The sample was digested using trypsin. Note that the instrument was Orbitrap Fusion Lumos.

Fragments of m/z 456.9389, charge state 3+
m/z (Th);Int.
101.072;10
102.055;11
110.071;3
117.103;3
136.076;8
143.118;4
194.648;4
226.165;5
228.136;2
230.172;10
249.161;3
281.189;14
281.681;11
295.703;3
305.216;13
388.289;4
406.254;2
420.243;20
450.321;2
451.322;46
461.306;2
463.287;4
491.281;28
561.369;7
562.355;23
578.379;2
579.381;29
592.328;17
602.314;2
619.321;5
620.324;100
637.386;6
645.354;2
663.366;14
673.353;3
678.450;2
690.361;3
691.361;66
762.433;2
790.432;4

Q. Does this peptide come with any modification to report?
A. Yes. Modification list: a TMTpro tag on the N-terminus and a TMTpro tag on K7.

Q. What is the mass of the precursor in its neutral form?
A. 1367.795 Da, i.e. (m/z − 1.00728) × 3.

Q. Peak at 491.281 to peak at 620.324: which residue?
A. Peak-to-peak difference 129.043; matches glutamate (E), residue mass 129.043.

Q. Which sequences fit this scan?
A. (+304.21)-DAEAVQK(+304.21) [firm]

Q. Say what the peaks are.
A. 101.072 is Q immonium | 102.055 is E immonium | 226.165 is y1²⁺ | 228.136 is int VQ | 281.681 is y2-NH3²⁺ | 305.216 is cleaved tag | 420.243 is b1 | 451.322 is y1 | 463.287 is a2 | 491.281 is b2 | 561.369 is y2-H2O | 562.355 is y2-NH3 | 579.381 is y2 | 592.328 is a3 | 602.314 is b3-H2O | 620.324 is b3 | 663.366 is a4 | 673.353 is b4-H2O | 678.450 is y3 | 691.361 is b4 | 762.433 is a5 | 790.432 is b5

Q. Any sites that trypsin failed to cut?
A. None were missed.

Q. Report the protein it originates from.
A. Mitochondrial import receptor subunit TOM20 homolog (Tomm20, Q9DCC8), residues 62 to 68.